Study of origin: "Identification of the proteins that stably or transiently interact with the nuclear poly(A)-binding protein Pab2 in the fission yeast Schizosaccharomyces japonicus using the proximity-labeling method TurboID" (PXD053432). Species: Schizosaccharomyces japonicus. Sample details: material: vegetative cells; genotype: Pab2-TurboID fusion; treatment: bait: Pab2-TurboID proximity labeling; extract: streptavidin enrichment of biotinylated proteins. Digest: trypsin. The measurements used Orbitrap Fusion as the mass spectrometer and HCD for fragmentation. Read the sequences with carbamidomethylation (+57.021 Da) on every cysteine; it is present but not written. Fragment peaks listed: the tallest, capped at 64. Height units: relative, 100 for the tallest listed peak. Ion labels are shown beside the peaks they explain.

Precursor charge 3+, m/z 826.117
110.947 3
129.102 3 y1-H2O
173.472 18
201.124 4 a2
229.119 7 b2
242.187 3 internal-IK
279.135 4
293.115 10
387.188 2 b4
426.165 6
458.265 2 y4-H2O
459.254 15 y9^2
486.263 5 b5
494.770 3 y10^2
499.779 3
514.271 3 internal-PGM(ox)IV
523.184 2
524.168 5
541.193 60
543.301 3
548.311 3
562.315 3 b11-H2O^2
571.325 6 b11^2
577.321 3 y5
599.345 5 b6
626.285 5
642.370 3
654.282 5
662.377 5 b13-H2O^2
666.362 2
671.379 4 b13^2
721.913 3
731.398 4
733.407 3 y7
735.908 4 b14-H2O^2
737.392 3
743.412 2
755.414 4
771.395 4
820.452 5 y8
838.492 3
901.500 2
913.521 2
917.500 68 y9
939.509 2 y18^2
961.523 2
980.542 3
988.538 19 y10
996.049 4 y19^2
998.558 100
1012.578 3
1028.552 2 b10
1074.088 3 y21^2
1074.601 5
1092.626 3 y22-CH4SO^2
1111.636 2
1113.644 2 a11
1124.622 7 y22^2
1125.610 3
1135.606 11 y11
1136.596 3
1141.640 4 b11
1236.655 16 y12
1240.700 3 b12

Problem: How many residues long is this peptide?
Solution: Peptide length = 24 residues.

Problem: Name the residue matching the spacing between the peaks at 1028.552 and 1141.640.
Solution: The spacing of 113.088 matches leucine or isoleucine (L/I), whose residue mass is 113.084.

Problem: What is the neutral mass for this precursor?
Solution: Evaluating 3 × (m/z − 1.00728) gives 2475.329 Da.

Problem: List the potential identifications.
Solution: VETGVIKPGM(ox)IVTFAPSGVTTEVK
Probability: 0.98

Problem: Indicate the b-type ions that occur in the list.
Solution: b2, b4, b5, b6, b10, b11, b12 and b13.

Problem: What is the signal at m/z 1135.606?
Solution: Peak at m/z 1135.606, assigned y11: the last 11 residues (FAPSGVTTEVK), charge 1+.

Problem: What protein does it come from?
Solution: Elongation factor 1-alpha (tef101, B6K628), residues 265 to 288 (other genes whose proteins hold it: 1).